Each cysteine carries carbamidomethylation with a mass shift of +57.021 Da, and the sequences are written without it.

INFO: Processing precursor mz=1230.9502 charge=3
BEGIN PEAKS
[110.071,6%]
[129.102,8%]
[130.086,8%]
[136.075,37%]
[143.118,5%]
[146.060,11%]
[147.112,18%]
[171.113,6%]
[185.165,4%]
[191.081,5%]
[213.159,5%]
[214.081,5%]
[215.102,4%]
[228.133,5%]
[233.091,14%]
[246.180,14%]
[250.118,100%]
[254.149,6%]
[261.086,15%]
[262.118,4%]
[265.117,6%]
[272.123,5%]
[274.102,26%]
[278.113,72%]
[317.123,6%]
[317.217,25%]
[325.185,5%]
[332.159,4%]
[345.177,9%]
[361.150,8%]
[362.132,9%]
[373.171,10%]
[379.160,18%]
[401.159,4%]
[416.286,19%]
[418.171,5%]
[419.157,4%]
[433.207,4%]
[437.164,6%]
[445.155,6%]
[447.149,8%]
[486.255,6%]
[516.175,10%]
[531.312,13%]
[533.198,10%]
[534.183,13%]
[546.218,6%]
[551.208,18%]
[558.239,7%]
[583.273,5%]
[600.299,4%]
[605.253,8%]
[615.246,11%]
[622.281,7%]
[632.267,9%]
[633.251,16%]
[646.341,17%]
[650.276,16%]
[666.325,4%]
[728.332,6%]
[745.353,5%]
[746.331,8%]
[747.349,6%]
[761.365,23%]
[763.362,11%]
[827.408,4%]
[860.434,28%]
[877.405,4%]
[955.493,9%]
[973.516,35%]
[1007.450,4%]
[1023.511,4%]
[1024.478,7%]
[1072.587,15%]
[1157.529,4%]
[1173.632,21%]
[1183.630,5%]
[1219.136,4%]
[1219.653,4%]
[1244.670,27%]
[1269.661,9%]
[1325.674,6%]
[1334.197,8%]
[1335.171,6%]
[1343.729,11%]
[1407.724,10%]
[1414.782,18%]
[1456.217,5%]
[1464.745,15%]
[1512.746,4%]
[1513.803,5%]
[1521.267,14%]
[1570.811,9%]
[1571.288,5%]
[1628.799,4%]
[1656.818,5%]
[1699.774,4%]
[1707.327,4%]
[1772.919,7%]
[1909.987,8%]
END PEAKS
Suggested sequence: NYTGDVLNFETATELLHDSGVAVATVLVDDDVAVK
Match confidence: 0.99
Other contenders: n/a
Calculated mass: 3689.8312 Da
Precursor mass error: -0.7 ppm
Backbone bonds with an ion: 26 of 34
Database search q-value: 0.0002
Peak assignments: {"y1+ +K": 147.112, "y2+ +V": 246.180, "y3+ +A": 317.217, "y4+ +V": 416.286, "y5+ +D": 531.312, "y6+ +D": 646.341, "y7+ +D": 761.365, "y8+ +V": 860.434, "y9+ +L": 973.516, "y10+ +V": 1072.587, "y11+ +T": 1173.632, "y12+ +A": 1244.670, "y13+ +V": 1343.729, "y14+ +A": 1414.782, "y18+": 1772.919, "y19+ +H": 1909.987, "y19++": 955.493, "y23++": 1183.630, "y24++ +A": 1219.136, "y25++ +T": 1269.661, "y26++ +E": 1334.197, "y27++ +F": 1407.724, "y28++ +N": 1464.745, "y29++ +L": 1521.267, "y30++ +V": 1570.811, "b2+ +NY": 278.113, "b3+ +T": 379.160, "b5+ +GD": 551.208, "b6+ +V": 650.276, "b7+ +L": 763.362, "b8+ +N": 877.405, "b9+ +F": 1024.478, "y1-H2O+": 129.102, "y1-NH3+": 130.086, "y26-NH3++": 1325.674, "y28-NH3++": 1456.217, "b2-NH3+": 261.086, "b3-H2O+": 361.150, "b3-NH3+": 362.132, "b4-H2O+": 418.171, "b4-NH3+": 419.157, "b5-H2O+": 533.198, "b5-NH3+": 534.183, "b6-H2O+": 632.267, "b6-NH3+": 633.251, "b7-H2O+": 745.353, "b7-NH3+": 746.331, "b9-NH3+": 1007.450, "a2+": 250.118, "a6+": 622.281, "VA-CO internal": 143.118, "VA internal": 171.113, "VL-CO internal": 185.165, "VL internal": 213.159, "DV internal": 215.102, "LN internal": 228.133, "NF internal": 262.118, "YT internal": 265.117, "GDV internal": 272.123, "TGD internal": 274.102, "TGDV internal": 373.171, "YTGD internal": 437.164, "VDDD internal": 445.155, "immonium H": 110.071, "immonium Y": 136.075}

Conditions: Protein digestion was performed with trypsin. For these measurements the instrument was Q Exactive HF and fragmentation was done by HCD.